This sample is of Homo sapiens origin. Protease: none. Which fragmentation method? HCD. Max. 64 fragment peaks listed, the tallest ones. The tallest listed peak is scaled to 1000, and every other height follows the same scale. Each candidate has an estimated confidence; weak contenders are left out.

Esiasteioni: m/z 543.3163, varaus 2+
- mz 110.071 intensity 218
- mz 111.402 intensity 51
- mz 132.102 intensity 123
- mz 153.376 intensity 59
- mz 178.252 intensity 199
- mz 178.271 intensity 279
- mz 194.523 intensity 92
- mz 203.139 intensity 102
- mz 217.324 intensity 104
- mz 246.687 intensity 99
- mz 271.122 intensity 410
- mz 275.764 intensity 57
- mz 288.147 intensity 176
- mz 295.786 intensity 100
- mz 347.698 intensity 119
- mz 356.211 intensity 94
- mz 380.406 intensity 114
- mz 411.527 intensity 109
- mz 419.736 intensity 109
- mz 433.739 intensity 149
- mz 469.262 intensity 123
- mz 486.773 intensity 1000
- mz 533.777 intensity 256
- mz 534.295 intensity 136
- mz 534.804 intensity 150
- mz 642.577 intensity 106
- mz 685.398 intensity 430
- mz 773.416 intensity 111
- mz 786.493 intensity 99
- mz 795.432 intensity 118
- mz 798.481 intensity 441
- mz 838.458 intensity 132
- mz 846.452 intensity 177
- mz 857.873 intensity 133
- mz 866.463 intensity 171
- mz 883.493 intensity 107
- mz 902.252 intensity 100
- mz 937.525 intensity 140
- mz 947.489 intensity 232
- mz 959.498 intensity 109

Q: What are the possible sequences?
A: MRLGPRTAAL [0.99]

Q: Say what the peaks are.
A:
y1+	132.102
y2+	203.139
b2-NH3+	271.122
b2+	288.147
b6-NH3++	347.698
b6++	356.211
b8-NH3++	433.739
b9-NH3++	469.262
precursor-NH3++	534.804
y7+	685.398
b7-NH3+	795.432
y8+	798.481
b8-NH3+	866.463
b8+	883.493

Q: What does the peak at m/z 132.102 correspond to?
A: The ion at m/z 132.102 is y1+, corresponding to the last residue (L), charge 1+.

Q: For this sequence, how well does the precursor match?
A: A theoretical m/z of 543.3160 puts the error at +0.5 ppm.

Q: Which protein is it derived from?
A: Reticulocalbin-2 (RCN2, Q14257), residues 1 to 10.

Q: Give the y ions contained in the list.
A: y1, y2, y7 and y8.